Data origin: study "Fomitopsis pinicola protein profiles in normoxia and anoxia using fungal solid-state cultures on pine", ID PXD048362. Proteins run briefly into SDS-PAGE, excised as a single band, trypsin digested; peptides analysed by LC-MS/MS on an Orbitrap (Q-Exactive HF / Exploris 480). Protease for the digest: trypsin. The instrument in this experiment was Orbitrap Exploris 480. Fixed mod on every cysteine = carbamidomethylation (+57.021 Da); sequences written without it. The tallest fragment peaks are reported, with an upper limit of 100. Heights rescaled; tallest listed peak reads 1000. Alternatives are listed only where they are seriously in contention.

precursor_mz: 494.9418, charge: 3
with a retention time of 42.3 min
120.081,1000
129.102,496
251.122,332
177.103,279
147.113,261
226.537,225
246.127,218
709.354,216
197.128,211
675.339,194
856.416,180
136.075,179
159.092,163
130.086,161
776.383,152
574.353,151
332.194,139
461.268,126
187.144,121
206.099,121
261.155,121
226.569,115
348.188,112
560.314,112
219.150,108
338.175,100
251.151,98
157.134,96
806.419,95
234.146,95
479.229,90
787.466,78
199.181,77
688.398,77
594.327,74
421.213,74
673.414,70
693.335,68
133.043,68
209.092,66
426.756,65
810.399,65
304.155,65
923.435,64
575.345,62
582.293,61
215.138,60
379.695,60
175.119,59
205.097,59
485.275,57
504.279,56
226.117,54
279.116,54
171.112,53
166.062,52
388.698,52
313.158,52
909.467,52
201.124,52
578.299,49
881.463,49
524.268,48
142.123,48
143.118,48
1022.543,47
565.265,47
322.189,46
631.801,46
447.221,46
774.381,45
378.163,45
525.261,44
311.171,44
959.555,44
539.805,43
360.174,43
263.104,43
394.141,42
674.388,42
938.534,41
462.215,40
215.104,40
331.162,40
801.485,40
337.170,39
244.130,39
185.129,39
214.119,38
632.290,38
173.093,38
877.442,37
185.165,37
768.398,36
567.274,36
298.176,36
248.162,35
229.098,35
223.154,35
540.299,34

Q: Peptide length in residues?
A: Number of residues: 14.

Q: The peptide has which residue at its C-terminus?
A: Lysine [K].

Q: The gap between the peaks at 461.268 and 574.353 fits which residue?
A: The gap is 113.085, which matches leucine or isoleucine (L/I), residue mass 113.084.

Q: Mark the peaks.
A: y1 +K at 147.11, y2 +S at 234.15, y3 +N at 348.19, y4 +L at 461.27, y5 +L at 574.35, y6 +V at 673.41, y8 +GG at 787.47, y10 +TA at 959.56, b4 at 524.27, b5(2+) +T at 313.16, b8 +AGG at 810.40, b9 +V at 909.47, b10 +L at 1022.54, y1-H2O at 129.10, y1-NH3 at 130.09, y3-NH3 at 331.16, y11-H2O(2+) at 539.81, y11-NH3(2+) at 540.30, b5-H2O(2+) at 304.16, a1 at 133.04, a2 at 246.13, a9 at 881.46

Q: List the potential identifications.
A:
- CIIHTAGGVLLNSK, probability 0.99
Probable co-eluting peptide: MFDVYANK (2+, m/z 494.23): y2 at 261.16, b2 at 279.12, y3 at 332.19, b3 at 394.14, y5 at 594.33, y6 at 709.35, y7 at 856.42